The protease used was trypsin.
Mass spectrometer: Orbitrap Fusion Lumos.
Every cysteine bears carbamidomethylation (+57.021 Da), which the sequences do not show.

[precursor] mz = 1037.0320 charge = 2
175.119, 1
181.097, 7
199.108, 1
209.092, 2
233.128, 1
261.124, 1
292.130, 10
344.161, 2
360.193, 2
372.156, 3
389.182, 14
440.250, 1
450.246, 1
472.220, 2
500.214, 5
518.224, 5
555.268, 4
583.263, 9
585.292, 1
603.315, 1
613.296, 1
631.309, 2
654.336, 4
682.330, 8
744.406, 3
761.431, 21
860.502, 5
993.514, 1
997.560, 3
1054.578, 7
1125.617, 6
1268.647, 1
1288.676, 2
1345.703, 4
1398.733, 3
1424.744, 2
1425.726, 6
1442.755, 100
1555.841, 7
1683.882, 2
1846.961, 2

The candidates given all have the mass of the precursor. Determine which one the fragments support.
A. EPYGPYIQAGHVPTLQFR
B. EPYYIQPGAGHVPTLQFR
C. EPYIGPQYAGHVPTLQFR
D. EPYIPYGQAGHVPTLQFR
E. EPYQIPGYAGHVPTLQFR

Candidate E, EPYQIPGYAGHVPTLQFR. Ion types: b and y; matched: 9 for A, 9 for B, 10 for C, 9 for D and 14 for E.

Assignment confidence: confident
Fragment ions:
y1	175.119
y3	450.246
y6	761.431
y7	860.502
y8	997.560
y9	1054.578
y10	1125.617
y11	1288.676
y12	1345.703
y13	1442.755
y14	1555.841
y16	1846.961
b4	518.224
b5	631.309
y6-NH3	744.406
y13-H2O	1424.744
y13-NH3	1425.726
b2-H2O	209.092
b3-H2O	372.156
b4-H2O	500.214
b5-H2O	613.296
a2	199.108
a5	603.315
int. PY-CO	233.128
int. PY	261.124
int. YQ	292.130
int. PYQ	389.182
int. PTLQ	440.250
int. PGYAGH	583.263